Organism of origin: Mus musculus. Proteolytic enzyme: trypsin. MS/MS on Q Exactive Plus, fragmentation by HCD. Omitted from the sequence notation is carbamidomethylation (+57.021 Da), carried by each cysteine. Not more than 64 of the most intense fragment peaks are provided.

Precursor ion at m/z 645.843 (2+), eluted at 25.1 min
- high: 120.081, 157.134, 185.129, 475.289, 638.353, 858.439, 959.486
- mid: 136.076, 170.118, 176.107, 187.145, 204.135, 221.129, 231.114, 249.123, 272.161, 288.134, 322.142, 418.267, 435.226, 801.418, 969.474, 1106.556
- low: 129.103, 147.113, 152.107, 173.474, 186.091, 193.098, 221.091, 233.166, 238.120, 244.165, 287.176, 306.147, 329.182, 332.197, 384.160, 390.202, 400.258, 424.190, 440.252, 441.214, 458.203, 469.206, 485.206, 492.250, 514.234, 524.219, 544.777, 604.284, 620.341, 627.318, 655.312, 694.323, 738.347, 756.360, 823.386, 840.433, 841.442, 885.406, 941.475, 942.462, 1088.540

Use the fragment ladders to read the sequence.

The precursor ion at m/z 645.843 carries charge 2+, so its neutral mass is 1289.671 Da.

Stepping through the y ions from the C-terminus, beginning from water plus a proton (19.018):
y1 147.113: +128.095 = K
y2 204.135: +57.022 = G
y? 418.267: +214.132 = a gap that could be L/I + T
y? 475.289: +57.022 = G
y? 638.353: +163.064 = Y
y? 801.418: +163.065 = Y
y? 858.439: +57.021 = G
y? 959.486: +101.047 = T
y? 1106.556: +147.070 = F
Between the last y ion and the whole peptide (MH+): 184.12 = a gap that could be A + L/I

b series, N-terminal residue first, counted from a proton (1.007):
b2 185.129: +184.122 = a gap that could be A + L/I
b3 332.197: +147.068 = F

From these steps alone: [184.122]FTGYYG[214.132]GK.

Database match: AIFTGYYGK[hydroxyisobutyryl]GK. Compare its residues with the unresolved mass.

184.122: AI, 184.121 by calculation
214.132: K[hydroxyisobutyryl], 214.132 by calculation
Calculated mass 1289.666 Da; observed 1289.671 Da.

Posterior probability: 90%
Fragment matches: 147.113 -> y1+, 204.135 -> y2+, 418.267 -> y3+, 475.289 -> y4+, 638.353 -> y5+, 801.418 -> y6+, 858.439 -> y7+, 959.486 -> y8+, 1106.556 -> y9+, 185.129 -> b2+, 332.197 -> b3+, 129.103 -> y1-H2O+, 400.258 -> y3-H2O+, 941.475 -> y8-H2O+, 942.462 -> y8-NH3+, 1088.540 -> y9-H2O+, 544.777 -> y9-H2O++, 157.134 -> a2+, 193.098 -> GY-CO internal, 221.091 -> GY internal, 221.129 -> FT-CO internal, 231.114 -> FT-H2O internal, 244.165 -> GK[hydroxyisobutyryl]-CO internal, 249.123 -> FT internal, 272.161 -> GK[hydroxyisobutyryl] internal, 288.134 -> FTG-H2O internal, 306.147 -> FTG internal, 322.142 -> TGY internal, 329.182 -> GK[hydroxyisobutyryl]G internal, 384.160 -> GYY internal, 435.226 -> YGK[hydroxyisobutyryl] internal, 469.206 -> FTGY internal, 485.206 -> TGYY internal, 492.250 -> YGK[hydroxyisobutyryl]G internal, 120.081 -> immonium F, 136.076 -> immonium Y